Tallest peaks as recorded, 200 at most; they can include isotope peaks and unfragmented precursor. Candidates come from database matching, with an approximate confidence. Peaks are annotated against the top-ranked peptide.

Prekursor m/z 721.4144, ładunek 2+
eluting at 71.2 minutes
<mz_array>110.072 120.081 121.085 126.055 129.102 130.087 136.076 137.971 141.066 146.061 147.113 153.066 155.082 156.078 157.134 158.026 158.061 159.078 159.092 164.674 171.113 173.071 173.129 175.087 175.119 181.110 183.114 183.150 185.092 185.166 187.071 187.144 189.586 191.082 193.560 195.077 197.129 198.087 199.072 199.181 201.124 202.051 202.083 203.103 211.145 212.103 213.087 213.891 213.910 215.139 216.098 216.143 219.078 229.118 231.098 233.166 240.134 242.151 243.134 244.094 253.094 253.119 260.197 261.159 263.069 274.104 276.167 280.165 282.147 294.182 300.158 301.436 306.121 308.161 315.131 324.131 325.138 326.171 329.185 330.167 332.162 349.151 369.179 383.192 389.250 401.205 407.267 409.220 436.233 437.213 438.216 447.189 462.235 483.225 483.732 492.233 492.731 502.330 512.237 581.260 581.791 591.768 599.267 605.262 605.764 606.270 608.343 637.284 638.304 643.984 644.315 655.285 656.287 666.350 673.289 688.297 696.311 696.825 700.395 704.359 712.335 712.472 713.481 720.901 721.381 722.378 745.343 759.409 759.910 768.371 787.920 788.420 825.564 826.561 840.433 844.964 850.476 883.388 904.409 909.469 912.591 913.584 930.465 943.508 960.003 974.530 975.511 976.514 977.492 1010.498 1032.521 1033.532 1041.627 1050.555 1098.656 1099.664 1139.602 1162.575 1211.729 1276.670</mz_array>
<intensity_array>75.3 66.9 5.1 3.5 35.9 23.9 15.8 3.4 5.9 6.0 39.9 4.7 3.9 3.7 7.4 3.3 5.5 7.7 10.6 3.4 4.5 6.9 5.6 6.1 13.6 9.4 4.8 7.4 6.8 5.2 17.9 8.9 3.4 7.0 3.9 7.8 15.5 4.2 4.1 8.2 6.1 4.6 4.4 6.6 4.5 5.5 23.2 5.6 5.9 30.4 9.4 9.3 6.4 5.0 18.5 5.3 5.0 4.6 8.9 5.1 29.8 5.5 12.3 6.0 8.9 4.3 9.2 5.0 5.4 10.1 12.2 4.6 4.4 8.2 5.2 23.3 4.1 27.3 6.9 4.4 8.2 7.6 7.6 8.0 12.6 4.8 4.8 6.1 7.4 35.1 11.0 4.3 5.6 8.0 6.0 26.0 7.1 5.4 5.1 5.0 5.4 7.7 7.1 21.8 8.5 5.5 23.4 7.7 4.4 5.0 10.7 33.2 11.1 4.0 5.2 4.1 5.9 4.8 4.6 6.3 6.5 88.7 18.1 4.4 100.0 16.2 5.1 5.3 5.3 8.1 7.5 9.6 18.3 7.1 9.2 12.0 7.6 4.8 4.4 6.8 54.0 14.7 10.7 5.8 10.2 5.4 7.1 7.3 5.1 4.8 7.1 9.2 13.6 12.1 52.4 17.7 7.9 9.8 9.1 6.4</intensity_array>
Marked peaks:
175.119 y1 +R
276.167 y2 +T
389.250 y3 +I
502.330 y4 +I
712.472 y6 +PL
825.564 y7 +L
912.591 y8 +S
1041.627 y9 +E
1098.656 y10 +G
1211.729 y11 +L
231.098 b2 +ET
401.205 b4 +LG
213.087 b2-H2O
326.171 b3-H2O
383.192 b4-H2O
512.237 b5-H2O
599.267 b6-H2O
203.103 a2
274.104 int. GES
282.147 int. LGE-H2O
300.158 int. LGE
330.167 int. ESL
713.481 y6 iso1
826.561 y7 iso1
1099.664 y10 iso1
Shortlist:
  ETLGESLPLIITR, 0.99
Theoretical neutral mass: 1440.8188 Da | Mass error: -3.2 ppm | Bonds covered: 10 of 12 | Protein match: Heterochromatin protein 1-binding protein 3 (hp1bp3, A0A8M1NV21) | Taxon: Danio rerio | Observed mass: 1440.814 Da | Order not fixed by the main ion series: E1-T2, P8-L9

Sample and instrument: Sample organism: Danio rerio. Sample conditions: material: gastrointestinal tract. The peptides come from proteins digested with trypsin. Instrument: Q Exactive HF, HCD.